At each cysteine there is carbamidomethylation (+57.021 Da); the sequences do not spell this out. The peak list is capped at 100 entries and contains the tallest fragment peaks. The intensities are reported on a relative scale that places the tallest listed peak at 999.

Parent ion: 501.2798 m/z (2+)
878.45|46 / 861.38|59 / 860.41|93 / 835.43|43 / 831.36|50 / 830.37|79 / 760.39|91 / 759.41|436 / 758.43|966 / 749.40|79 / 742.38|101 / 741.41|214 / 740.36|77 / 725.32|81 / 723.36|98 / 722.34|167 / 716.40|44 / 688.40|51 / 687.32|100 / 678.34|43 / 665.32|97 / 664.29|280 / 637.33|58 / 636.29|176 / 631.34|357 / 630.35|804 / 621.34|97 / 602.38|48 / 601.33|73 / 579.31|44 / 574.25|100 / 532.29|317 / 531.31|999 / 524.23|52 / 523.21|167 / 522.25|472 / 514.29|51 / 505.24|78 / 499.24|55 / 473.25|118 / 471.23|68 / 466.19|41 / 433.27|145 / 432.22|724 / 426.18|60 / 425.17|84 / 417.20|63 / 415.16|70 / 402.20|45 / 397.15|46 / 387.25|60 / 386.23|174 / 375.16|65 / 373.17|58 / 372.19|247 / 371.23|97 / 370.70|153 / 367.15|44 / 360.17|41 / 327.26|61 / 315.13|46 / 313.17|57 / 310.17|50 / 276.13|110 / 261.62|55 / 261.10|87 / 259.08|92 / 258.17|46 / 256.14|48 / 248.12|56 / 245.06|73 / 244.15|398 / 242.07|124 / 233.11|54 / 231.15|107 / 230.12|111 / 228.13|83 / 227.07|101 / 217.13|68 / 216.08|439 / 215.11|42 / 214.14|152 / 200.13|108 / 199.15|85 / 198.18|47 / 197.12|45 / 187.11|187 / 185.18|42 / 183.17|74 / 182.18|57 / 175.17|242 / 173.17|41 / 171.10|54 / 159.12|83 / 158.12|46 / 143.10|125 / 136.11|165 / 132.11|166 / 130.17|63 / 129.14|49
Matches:
1. GWQVVGVTR	99%
Formula: C45H72N14O12 | Theoretical neutral mass: 1000.5454 Da | Error: -0.4 ppm | Share of listed intensity explained: 51% | From protein: NAD-dependent epimerase/dehydratase domain-containing protein (Tery_1076, Q116X9) | Observed mass: 1000.545 Da | Stretches of unproven order: G1-W2
Marked peaks: 175.17 = y1; 276.13 = y2; 375.16 = y3; 432.22 = y4; 531.31 = y5; 630.35 = y6; 758.43 = y7; 244.15 = b2; 372.19 = b3; 471.23 = b4; 158.12 = y1-NH3; 258.17 = y2-H2O; 259.08 = y2-NH3; 514.29 = y5-NH3; 740.36 = y7-H2O; 741.41 = y7-NH3; 216.08 = a2; 159.12 = W immonium; 373.17 = b3 13C; 433.27 = y4 13C; 532.29 = y5 13C; 631.34 = y6 13C; 742.38 = y7-NH3 13C; 759.41 = y7 13C

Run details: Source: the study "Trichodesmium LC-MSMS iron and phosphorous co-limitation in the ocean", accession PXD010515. Sample: Trichodesmium erythraeum IMS101. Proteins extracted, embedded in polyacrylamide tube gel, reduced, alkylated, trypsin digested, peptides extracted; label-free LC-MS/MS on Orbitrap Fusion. The sample: strain: IMS101. The digesting enzyme was trypsin. What were the spectra measured on? Orbitrap Fusion. Expect fragment mass errors of up to 0.5 m/z.